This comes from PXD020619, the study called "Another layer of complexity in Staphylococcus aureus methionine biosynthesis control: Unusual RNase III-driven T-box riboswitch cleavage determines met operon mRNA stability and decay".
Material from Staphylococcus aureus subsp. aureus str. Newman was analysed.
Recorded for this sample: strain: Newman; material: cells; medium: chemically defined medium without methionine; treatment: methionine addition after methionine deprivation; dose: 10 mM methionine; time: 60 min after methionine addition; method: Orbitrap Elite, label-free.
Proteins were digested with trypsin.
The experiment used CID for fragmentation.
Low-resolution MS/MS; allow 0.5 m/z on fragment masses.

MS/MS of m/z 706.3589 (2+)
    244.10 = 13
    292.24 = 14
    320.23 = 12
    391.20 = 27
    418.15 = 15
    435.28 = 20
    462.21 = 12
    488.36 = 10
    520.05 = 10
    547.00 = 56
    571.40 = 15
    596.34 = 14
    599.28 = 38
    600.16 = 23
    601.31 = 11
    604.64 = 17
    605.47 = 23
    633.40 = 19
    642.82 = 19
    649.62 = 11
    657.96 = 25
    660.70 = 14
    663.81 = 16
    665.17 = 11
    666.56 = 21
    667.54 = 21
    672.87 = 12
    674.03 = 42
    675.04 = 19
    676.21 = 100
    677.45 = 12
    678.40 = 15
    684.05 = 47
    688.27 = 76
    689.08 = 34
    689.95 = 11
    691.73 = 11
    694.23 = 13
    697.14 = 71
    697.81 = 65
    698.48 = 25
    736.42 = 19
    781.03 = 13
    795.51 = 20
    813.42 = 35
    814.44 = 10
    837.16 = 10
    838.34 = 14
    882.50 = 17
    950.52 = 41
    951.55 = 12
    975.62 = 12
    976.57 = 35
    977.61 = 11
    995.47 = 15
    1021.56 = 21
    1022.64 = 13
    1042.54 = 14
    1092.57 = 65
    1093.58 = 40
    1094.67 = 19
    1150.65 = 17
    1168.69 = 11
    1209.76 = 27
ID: [Carbamidomethyl]-YVAAHHPFTSPK
Probability correct: 85%
Calculated monoisotopic mass: 1410.7044 Da
Precursor error: -0.8 ppm
Backbone bonds with an ion: 7 of 11
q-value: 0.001
From protein: Aspartate--tRNA ligase (aspS, A6QHH2)
Location: 447-458
Taxon: Staphylococcus aureus
Annotation:
244.10 y2
292.24 a2
320.23 b2
391.20 b3
462.21 b4
547.00 y10++
571.40 a5
596.34 y11++
599.28 b5
676.21 y6
697.14 p-H2O++
736.42 b6
813.42 y7
814.44 y7 iso1
950.52 y8
951.55 y8 iso1
1021.56 y9
1022.64 y9 iso1
1092.57 y10
1093.58 y10 iso1
1168.69 b10